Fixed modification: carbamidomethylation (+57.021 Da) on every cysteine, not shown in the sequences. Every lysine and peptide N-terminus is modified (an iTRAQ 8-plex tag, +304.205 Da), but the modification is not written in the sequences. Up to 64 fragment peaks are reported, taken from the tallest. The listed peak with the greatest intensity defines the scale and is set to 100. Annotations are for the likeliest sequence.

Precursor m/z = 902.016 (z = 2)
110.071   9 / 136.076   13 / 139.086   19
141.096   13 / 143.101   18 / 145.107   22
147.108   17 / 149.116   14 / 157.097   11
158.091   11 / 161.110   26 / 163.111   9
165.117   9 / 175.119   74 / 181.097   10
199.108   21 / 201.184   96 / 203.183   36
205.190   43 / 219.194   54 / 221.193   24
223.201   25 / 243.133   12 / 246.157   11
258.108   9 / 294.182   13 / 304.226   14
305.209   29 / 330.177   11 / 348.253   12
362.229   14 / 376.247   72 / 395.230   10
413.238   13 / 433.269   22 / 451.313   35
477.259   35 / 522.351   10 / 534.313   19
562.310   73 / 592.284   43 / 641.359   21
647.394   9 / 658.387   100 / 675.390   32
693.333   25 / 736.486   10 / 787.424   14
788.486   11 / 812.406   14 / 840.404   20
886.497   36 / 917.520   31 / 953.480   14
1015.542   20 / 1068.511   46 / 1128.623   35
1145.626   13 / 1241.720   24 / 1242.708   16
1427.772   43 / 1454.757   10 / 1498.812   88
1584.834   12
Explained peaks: 175.119 [y1]; 246.157 [y2]; 658.387 [y6]; 787.424 [y7]; 886.497 [y8]; 1015.542 [y9]; 1128.623 [y10]; 1241.720 [y11]; 1427.772 [y13]; 376.247 [b1]; 433.269 [b2]; 562.310 [b3]; 675.390 [b4]; 788.486 [b5]; 917.520 [b6]; 1145.626 [b8]; 1242.708 [b9]; 158.091 [y1-17]; 330.177 [y3-17]; 641.359 [y6-17]; 348.253 [a1]; 534.313 [a3]; 181.097 [PT-18 internal]; 199.108 [PT internal]; 243.133 [EI internal]; 413.238 [GEIL internal]
Matches:
1. AGEILEVEPTITAR	secure, 99%
Elemental formula: C72[13C]7H135N20[15N]O26
Monoisotopic mass: 1802.0092 Da
Explained intensity: 45%
Bond coverage: 11 of 13
Organism: Phaeodactylum tricornutum
Stretches of unproven order: T10-T12

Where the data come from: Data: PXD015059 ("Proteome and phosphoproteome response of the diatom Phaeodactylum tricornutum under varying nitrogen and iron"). Sample origin: Phaeodactylum tricornutum. Sample details: material: cells. The peptides come from proteins digested with trypsin. Instrument of acquisition: LTQ Orbitrap Velos.